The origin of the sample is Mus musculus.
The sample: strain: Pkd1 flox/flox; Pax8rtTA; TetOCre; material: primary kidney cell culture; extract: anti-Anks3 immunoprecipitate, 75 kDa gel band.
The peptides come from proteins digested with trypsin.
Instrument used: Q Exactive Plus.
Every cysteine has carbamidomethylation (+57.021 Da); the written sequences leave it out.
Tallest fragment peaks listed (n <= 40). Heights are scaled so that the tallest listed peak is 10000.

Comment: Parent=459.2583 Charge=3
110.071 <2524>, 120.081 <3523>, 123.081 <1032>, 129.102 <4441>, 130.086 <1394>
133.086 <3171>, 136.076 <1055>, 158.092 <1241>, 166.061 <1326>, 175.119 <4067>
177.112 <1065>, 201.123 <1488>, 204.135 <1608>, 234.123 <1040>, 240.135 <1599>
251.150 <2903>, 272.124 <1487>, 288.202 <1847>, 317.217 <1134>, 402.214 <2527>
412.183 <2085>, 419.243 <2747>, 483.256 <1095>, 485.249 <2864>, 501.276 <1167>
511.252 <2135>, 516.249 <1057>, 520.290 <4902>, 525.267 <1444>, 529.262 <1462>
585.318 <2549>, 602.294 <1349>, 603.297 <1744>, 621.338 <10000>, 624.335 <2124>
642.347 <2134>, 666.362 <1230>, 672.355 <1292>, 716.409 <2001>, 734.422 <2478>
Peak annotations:
175.119,y1
288.202,y2
419.243,y3
520.290,y4
621.338,y5
734.422,y6
529.262,b5
642.347,b6
158.092,y1-NH3
402.214,y3-NH3
716.409,y6-H2O
240.135,b2-H2O
412.183,b4-H2O
511.252,b5-H2O
624.335,b6-H2O
272.124,internal GDV
Best hit: EKGDVLLTTMLR (99%)
Error: -0.7 ppm; Explained intensity: 51%; Bonds covered: 7 of 11; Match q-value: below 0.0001